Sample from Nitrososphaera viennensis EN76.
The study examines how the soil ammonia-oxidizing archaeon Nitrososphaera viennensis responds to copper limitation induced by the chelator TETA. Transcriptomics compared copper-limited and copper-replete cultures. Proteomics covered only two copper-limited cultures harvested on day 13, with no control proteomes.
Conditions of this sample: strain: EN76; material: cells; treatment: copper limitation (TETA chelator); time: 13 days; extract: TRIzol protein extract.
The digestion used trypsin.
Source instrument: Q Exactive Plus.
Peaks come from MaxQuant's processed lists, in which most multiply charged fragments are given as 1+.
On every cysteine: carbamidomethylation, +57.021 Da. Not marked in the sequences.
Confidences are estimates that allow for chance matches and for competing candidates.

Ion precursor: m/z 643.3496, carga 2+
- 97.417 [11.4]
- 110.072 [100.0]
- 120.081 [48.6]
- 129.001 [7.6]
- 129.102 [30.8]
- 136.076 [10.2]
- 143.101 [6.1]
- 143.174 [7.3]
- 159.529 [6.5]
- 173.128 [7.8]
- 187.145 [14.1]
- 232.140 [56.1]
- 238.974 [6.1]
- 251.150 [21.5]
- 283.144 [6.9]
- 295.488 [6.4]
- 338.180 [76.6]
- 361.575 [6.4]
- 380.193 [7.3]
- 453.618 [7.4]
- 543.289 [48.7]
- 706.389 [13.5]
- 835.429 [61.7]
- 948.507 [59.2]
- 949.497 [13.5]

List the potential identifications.
SLHLEFLVDGR
Reliability: very strong

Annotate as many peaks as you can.
immonium H 110.07
immonium F 120.08
a2 173.13
y2 232.14
int LH 251.15
b3 338.18
int HLE 380.19
y9²⁺ 543.29
y6 706.39
y7 835.43
y8 948.51

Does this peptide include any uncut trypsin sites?
None present.

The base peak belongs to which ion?
Ion immonium H is the peak at m/z 110.072: the immonium ion of histidine.